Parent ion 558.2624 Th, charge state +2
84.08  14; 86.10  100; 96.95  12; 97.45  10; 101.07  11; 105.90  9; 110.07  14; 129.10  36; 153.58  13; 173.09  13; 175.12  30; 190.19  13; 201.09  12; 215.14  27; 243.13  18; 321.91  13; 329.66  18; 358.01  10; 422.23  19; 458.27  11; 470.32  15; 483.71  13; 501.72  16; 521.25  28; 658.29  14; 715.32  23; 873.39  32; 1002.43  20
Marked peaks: 175.12: y1; 521.25: y5; 658.29: y6; 329.66: y6^2; 715.32: y7; 873.39: y9; 1002.43: y10; 501.72: y10^2; 243.13: b2; 215.14: a2; 86.10: L/I immonium; 110.07: H immonium
Best match: IEGTGHSAGMR, probability 99%
Mods: none | Elemental formula: C44H74N16O16S | Explained intensity: 61% | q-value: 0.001 | From protein: Putative Phosphatidylinositol alpha-mannosyltransferase (NITMOv2_3525, A0A0K2GH39) | Protein's organism: Nitrospira moscoviensis | Neutral mass: 1114.510 Da | Residues whose order the peaks leave open: G3-T4, S7-M10

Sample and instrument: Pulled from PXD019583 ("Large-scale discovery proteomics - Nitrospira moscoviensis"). In terms of species, the sample is from Nitrospira moscoviensis. Conditions of this sample: run type: fraction series; strain: M-1; genome: NZ_CP011801.1; material: cells; medium: NOB mineral salts medium with nitrite; setting: membrane bioreactor, steady state; extract: soluble protein fraction, high pH reversed-phase fractionated; fraction: high pH fraction 2. Peptides were generated by digestion with trypsin. Tandem mass spectra were obtained on Q Exactive.